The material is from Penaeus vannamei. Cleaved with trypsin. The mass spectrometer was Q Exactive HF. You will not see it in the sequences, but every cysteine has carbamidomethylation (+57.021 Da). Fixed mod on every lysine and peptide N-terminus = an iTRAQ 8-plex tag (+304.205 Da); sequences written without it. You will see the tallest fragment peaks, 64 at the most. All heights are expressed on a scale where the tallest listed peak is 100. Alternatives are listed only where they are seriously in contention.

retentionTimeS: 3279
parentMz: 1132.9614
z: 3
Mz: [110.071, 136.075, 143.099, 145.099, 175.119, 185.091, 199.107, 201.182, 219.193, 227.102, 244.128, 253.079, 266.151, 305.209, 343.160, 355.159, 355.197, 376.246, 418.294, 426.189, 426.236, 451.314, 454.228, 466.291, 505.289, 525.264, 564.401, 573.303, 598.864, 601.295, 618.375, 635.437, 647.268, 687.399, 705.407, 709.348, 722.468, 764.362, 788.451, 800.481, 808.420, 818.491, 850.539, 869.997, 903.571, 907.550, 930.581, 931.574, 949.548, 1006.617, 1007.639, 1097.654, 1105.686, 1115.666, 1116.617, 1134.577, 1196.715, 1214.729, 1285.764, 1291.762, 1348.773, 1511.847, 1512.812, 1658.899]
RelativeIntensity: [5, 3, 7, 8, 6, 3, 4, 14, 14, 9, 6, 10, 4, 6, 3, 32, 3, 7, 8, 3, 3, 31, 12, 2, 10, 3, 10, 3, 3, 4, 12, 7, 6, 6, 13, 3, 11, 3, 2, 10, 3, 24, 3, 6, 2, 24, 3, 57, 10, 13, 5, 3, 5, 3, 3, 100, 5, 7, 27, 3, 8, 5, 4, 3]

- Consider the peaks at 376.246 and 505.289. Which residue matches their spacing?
  That is a gap of 129.043, so it matches glutamate (E) (residue mass 129.043).

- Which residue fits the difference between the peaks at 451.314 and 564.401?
  Delta = 113.087; match: leucine or isoleucine (L/I) (residue mass 113.084).

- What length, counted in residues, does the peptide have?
  It contains 27 residues.

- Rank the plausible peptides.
  AEISILPSVAPEQVFYGGEVVGQSAIK
Confidence: 0.99

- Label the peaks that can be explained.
  136.075	imm(Y)
185.091	PS internal
199.107	PE-CO internal
227.102	PE internal
343.160	GGEV internal
355.159	PEQ internal
355.197	PSVA internal
376.246	b1
451.314	y1
454.228	PEQV internal
505.289	b2
564.401	y2
601.295	PEQVF internal
618.375	b3
635.437	y3
687.399	b4-H2O
705.407	b4
722.468	y4
764.362	PEQVFY internal
800.481	b5-H2O
818.491	b5
907.550	y6
931.574	b6
1006.617	y7
1097.654	b8-H2O
1105.686	y8
1115.666	b8
1196.715	b9-H2O
1214.729	b9
1285.764	b10
1291.762	y10
1348.773	y11
1511.847	b12
1658.899	y13

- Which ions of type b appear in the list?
  b1, b2, b3, b4, b5, b6, b8, b9, b10 and b12.